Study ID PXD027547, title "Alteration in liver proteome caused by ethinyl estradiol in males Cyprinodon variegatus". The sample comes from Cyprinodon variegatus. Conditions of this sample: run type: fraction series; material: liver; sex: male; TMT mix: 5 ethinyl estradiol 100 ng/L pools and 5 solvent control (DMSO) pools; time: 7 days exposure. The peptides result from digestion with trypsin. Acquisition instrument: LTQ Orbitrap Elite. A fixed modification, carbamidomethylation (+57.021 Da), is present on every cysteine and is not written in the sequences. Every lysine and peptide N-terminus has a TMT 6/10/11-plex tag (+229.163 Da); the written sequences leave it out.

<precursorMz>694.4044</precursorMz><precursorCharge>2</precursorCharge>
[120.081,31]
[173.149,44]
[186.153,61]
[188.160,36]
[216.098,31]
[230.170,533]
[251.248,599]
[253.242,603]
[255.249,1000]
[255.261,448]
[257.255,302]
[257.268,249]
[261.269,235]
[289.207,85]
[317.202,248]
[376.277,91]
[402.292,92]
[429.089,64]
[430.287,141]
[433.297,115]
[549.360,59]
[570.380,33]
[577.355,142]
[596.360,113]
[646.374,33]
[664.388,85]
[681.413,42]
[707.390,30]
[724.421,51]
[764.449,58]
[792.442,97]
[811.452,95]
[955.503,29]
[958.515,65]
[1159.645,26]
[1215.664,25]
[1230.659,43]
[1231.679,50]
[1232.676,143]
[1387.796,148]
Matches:
1. SLFSQYGK [0.99]
PTMs: only the fixed ones | Calculated monoisotopic mass: 1386.7913 Da | Mass error: +2.1 ppm | Explained intensity: 37% | Cleavages seen: 7 of 7 | Source protein: RNA binding motif protein 4.1 (A0A3Q2EG00) | Residues: 20-27 | Order taken from the database: none
Annotation: y1 +K at 376.28 | y2 +G at 433.30 | y3 +Y at 596.36 | y4 +Q at 724.42 | y5 +S at 811.45 | y6 +F at 958.52 | b1 +S at 317.20 | b2 +L at 430.29 | b3 +F at 577.36 | b4 +S at 664.39 | b5 +Q at 792.44 | b6 +Y at 955.50 | y4-NH3 at 707.39 | b4-H2O at 646.37 | a1 at 289.21 | a2 at 402.29 | a3 at 549.36 | a5 at 764.45 | parent at 1387.80 | imm. F at 120.08 | intact tag at 230.17